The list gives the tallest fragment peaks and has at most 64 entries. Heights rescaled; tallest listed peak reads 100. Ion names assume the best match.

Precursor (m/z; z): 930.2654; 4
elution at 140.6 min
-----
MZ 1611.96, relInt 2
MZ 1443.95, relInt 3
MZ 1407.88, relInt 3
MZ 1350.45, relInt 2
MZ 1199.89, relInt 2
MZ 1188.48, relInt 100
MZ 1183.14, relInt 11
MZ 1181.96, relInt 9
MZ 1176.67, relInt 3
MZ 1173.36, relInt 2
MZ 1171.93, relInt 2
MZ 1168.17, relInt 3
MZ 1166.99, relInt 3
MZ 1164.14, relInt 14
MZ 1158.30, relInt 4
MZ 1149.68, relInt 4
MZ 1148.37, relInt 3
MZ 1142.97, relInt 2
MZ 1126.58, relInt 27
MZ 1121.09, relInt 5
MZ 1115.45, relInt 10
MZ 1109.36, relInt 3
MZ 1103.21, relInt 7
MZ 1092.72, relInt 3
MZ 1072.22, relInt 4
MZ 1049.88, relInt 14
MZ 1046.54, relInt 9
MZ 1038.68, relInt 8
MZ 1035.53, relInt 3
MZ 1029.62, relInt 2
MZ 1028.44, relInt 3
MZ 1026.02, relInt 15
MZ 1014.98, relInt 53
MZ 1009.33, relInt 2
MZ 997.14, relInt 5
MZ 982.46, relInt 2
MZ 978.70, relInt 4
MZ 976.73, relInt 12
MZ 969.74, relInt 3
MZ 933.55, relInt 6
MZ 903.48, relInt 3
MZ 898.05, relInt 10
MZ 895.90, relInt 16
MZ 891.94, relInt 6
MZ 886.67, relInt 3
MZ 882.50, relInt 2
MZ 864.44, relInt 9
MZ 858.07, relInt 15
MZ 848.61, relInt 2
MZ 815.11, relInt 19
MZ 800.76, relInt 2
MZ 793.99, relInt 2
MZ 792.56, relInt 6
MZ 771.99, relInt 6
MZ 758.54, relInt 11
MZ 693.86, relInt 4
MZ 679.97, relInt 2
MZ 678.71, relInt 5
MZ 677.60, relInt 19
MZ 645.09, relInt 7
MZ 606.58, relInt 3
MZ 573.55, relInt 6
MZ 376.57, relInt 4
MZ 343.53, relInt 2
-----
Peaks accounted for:
1014.98 b21^3
677.60 y4
895.90 b18^3
1026.02 y21^3
1046.54 y14^2
864.44 b12^2
573.55 b3
792.56 y5
678.71 y4 isotope
376.57 y1
606.58 y3
343.53 b1
Interpretation: [TMT6plex]-ITEAPASEK[TMT6plex]EIVEVK[TMT6plex]EENIEDATEK[TMT6plex]
Posterior probability: 99%
PTMs: a TMT 6/10/11-plex tag on the N-terminus, a TMT 6/10/11-plex tag on K9, a TMT 6/10/11-plex tag on K15 and a TMT 6/10/11-plex tag on K25
Precursor mass error: -1.6 ppm
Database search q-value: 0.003
From protein: High mobility group nucleosome-binding domain-containing protein 5 (HMGN5, P82970)
Observed mass: 3717.032 Da

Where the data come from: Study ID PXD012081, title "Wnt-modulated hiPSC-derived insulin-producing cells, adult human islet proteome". The biological material was derived from Homo sapiens. Sample details: run type: fraction series; material: hiPSC-derived pancreatic endocrine cells and adult pancreatic islets (mixed in TMT pool); extract: basic pH reversed-phase peptide fraction. Digestion protease: trypsin. Mass spectrometer Orbitrap Fusion, fragmentation CID. Low-resolution MS/MS; allow 0.5 m/z on fragment masses.